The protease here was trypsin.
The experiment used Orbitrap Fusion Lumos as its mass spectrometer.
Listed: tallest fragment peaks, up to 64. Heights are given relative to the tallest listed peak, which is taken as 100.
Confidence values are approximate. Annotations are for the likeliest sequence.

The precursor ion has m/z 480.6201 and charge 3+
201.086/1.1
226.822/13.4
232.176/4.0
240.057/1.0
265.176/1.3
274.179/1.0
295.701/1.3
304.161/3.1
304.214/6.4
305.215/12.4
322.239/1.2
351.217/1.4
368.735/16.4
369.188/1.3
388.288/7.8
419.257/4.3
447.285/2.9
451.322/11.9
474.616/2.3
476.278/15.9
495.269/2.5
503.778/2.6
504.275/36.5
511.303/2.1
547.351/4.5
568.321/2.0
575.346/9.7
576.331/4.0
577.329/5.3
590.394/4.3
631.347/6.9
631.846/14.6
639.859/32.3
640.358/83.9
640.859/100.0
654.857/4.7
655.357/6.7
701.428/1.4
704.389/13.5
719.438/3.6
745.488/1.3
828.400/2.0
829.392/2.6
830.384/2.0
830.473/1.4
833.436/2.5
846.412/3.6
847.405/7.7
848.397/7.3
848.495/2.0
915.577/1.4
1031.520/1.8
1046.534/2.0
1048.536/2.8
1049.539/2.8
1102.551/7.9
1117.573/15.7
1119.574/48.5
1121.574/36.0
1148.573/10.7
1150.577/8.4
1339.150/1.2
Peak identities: 295.701 y2-17^2, 304.214 y2^2, 305.215 whole tag, 368.735 y3^2, 419.257 b1, 451.322 y1, 474.616 precursor-18^3, 476.278 b2, 495.269 b6^2, 511.303 y6^2, 547.351 a3, 575.346 b3, 590.394 y2-17, 704.389 b4, 719.438 y3-17, 833.436 b5
Proposed sequence: (tmtpro)-NGVEERK(tmtpro) (99%)
Calculated monoisotopic mass: 1438.8389 Da
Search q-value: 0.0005
Measured neutral mass: 1438.838 Da
Order not shown by the fragments: none